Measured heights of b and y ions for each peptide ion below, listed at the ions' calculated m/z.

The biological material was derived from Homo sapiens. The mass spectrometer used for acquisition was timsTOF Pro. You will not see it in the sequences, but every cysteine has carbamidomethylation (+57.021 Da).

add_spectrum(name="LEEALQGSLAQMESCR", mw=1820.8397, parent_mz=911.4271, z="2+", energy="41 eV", data={682.265: (1000, "y5"), 684.356: (922, "b6"), 556.298: (809, "b5"), 810.323: (809, "y6"), 551.224: (765, "y4"), 881.360: (765, "y7"), 1138.498: (678, "y10"), 741.378: (644, "b7"), 1266.557: (609, "y11"), 828.410: (600, "b8"), 443.214: (583, "b4"), 1450.678: (365, "y13"), 1081.476: (200, "y9"), 994.444: (78, "y8")})

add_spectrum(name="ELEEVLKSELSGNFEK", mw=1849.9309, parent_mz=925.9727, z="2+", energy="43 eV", data={501.219: (1000, "b4"), 928.499: (932, "b8"), 1251.658: (820, "y11"), 600.288: (786, "b5"), 372.177: (761, "b3"), 423.224: (667, "y3"), 1010.479: (581, "y9"), 594.288: (504, "y5"), 243.134: (402, "b2"), 537.267: (393, "y4"), 794.404: (359, "y7"), 713.372: (77, "b6")})

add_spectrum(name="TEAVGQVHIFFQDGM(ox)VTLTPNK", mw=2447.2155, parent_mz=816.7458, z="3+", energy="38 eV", data={358.208: (1000, "y3"), 765.373: (749, "b14++"), 673.388: (695, "y6"), 1024.517: (682, "y18++"), 337.198: (656, "y6++"), 1074.051: (643, "y19++"), 1174.091: (556, "y21++"), 302.135: (530, "b3"), 460.250: (523, "y8++"), 1109.570: (497, "y20++"), 572.340: (470, "y5"), 685.352: (437, "b7"), 976.513: (437, "y9"), 996.006: (437, "y17++"), 1091.540: (437, "y10"), 459.256: (411, "y4"), 1082.563: (411, "b10"), 1219.599: (305, "y11"), 1229.631: (225, "b11"), 772.456: (172, "y7"), 1513.736: (73, "y13")})

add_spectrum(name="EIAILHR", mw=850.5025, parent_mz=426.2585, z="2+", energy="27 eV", data={609.383: (1000, "y5"), 425.262: (481, "y3"), 538.346: (438, "y4"), 540.339: (415, "b5"), 427.255: (365, "b4"), 312.178: (335, "y2"), 722.467: (281, "y6"), 314.171: (215, "b3")})

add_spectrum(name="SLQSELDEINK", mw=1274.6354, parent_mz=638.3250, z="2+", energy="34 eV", data={731.393: (1000, "y6"), 658.341: (629, "b6"), 618.309: (591, "y5"), 503.282: (503, "y4"), 947.468: (484, "y8"), 374.240: (453, "y3"), 902.410: (308, "b8"), 1075.527: (289, "y9")})